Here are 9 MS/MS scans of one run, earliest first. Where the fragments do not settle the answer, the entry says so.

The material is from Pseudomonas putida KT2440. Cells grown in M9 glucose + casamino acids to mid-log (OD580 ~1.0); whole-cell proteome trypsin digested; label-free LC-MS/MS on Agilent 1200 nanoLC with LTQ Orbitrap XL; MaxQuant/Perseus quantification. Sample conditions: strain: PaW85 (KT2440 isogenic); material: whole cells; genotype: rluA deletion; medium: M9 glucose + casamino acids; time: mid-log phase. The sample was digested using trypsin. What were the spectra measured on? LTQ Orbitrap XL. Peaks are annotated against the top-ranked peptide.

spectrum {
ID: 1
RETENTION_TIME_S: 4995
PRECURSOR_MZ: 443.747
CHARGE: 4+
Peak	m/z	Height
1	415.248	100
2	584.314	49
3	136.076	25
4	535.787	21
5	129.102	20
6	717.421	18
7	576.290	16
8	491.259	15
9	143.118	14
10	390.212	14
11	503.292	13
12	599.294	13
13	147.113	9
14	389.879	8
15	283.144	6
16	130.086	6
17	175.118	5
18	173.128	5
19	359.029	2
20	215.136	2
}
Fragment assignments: 175.118: y1; 535.787: y10^2; 584.314: y11^2; 389.879: y11^3; 491.259: b5; 390.212: y11^3 13C
Likeliest peptide: KSGAFIPGIRPGEQSAR selected as M+1
Confidence: 0.90
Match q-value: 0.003

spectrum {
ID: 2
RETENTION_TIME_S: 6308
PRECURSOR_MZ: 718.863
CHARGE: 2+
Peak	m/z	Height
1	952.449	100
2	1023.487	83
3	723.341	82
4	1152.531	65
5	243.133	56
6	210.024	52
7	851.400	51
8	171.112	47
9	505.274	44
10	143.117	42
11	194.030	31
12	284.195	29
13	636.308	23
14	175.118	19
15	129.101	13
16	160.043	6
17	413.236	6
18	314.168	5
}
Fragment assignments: 175.118: y1; 505.274: y5; 636.308: y6; 723.341: y7; 851.400: y8; 952.449: y9; 1023.487: y10; 1152.531: y11; 171.112: b2; 284.195: b3; 413.236: b4; 143.117: a2; 243.133: internal IE; 314.168: internal IEA
Likeliest peptide: GIIEATQSMGATTR selected as M+1
Confidence: 0.98
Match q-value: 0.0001

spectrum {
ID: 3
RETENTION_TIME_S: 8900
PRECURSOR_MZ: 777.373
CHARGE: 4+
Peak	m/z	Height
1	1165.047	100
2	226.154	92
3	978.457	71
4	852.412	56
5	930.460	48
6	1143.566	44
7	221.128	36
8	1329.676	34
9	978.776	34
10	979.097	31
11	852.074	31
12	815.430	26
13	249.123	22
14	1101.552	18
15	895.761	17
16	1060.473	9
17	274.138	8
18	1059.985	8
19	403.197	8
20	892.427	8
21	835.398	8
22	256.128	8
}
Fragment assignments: 1101.552: y9; 835.398: y15^2; 892.427: y16^2; 978.457: y18^2; 1059.985: y19^2; 1165.047: y21^2; 852.074: y23^3; 895.761: y24^3; 274.138: b3; 815.430: y7-H2O; 256.128: b3-H2O; 403.197: b4-H2O; 221.128: internal TF-CO; 226.154: internal PK; 249.123: internal TF; 852.412: y23^3 13C
Likeliest peptide: TATFMPKPLYGDNGSGMHVHMSIWKDGK selected as M+1
Confidence: 0.60
Not ruled out: TATFMPKPLYGDNGSGMHVHMSLWKDGK selected as M+1 (confidence 0.25)
The sequence fits with Ile and with Leu.

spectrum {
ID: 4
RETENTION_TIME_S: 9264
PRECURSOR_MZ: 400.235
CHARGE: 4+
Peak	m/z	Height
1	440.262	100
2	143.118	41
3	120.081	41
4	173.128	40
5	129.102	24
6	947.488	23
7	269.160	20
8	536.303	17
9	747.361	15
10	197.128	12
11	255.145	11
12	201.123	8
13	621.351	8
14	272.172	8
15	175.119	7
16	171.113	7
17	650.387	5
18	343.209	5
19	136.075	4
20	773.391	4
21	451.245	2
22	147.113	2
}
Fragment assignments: 147.113: y1; 773.391: y6; 451.245: y7^2; 536.303: y9^2; 621.351: y11^2; 129.102: y1-H2O; 120.081: F immonium
Likeliest peptide: ELIGLGIKEFVNHK selected as M+1
Confidence: 0.85
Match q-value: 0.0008

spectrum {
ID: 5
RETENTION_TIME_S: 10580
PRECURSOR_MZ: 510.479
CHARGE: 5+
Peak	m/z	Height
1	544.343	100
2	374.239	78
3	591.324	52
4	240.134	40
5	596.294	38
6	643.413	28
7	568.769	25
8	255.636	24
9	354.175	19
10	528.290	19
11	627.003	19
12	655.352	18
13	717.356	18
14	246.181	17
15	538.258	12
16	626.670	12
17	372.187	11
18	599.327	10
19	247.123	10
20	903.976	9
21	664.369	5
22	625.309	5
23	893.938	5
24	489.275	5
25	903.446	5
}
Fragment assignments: 246.181: y2; 374.239: y4; 544.343: y6; 643.413: y7; 903.976: y17^2; 626.670: y18^3; 664.369: y19^3; 372.187: b3; 240.134: b2-H2O; 354.175: b3-H2O; 538.258: b5-H2O; 893.938: b16-H2O^2; 627.003: y18^3 13C
Likeliest peptide: EKNPSLADDELRHIGEVVGIGAVK selected as M+2
Confidence: 0.50
Not ruled out: EKNPSLADEDLRHIGEVVGIGAVK selected as M+2 (confidence 0.40)
Another sequence also explains some of the peaks.

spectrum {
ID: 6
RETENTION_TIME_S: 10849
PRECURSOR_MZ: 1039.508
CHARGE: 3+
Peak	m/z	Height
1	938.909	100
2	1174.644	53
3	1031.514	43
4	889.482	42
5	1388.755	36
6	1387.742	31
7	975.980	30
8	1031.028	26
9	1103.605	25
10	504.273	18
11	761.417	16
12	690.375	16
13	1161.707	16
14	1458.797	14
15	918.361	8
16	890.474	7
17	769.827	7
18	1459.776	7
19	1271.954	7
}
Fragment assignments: 504.273: y6; 690.375: y8; 761.417: y9; 889.482: y10
Likeliest peptide: DVSATAMKGNYSEASVAGDVASLQASVTGAAGK selected as M+3
Confidence: 0.55

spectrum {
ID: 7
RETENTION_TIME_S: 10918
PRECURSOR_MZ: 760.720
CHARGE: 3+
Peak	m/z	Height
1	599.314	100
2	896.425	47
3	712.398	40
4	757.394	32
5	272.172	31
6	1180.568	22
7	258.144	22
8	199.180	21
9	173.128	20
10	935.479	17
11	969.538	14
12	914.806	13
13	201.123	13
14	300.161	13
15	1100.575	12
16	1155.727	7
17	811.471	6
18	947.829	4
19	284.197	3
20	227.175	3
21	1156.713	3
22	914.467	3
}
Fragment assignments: 272.172: y2; 599.314: y5; 300.161: y5^2; 712.398: y6; 811.471: y7; 969.538: y9; 1100.575: y10; 258.144: b3; 1180.568: b12; 173.128: internal TV-CO; 201.123: internal TV
Likeliest peptide: SGLAAEQVGHMVMGTVIPTEPR
Confidence: 0.60
Not ruled out: SGVAAEQIGHMVMGTVIPTEPR (confidence 0.30)
Another sequence also explains some of the peaks.

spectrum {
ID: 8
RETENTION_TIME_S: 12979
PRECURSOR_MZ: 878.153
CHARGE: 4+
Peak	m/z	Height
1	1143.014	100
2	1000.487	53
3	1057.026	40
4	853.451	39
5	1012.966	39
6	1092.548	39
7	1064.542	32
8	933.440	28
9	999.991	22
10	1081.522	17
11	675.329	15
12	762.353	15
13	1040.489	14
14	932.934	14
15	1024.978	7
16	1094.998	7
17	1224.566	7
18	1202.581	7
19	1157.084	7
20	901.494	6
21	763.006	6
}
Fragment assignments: 932.934: y15^2; 1012.966: y16^2; 1143.014: y18^2; 762.353: y18^3; 853.451: b7; 1064.542: b9; 1224.566: b10; 933.440: y15^2 13C
Likeliest peptide: KVYLFSDPNC[+57.0215]PYC[+57.0215]NMFWEQARPWVESGK selected as M+1
Confidence: 0.60

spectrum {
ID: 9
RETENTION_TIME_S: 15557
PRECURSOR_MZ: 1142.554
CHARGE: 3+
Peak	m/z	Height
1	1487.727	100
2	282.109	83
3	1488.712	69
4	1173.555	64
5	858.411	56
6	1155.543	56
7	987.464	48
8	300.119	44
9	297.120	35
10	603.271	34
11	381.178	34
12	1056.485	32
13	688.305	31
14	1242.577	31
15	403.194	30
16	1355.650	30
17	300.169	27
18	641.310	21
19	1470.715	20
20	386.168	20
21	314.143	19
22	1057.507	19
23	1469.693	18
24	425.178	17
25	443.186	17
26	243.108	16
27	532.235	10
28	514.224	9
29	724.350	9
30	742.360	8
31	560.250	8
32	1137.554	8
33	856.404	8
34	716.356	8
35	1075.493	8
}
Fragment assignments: 403.194: y5; 532.235: y6; 603.271: y7; 716.356: y8; 300.169: b2; 560.250: b4; 688.305: b5; 858.411: b7; 987.464: b8; 1173.555: b10; 1487.727: b13; 386.168: y5-NH3; 514.224: y6-H2O; 1056.485: b9-H2O; 1155.543: b10-H2O; 1242.577: b11-H2O; 1355.650: b12-H2O; 1469.693: b13-H2O; 1470.715: b13-NH3; 243.108: internal GQG; 282.109: internal PDS-H2O; 300.119: internal PDS; 314.143: internal GQGA; 641.310: internal PDSVLE
Likeliest peptide: WLMEQGIESVSLNPDSVLETWFFLAEGQGAA selected as M+1
Confidence: 0.85
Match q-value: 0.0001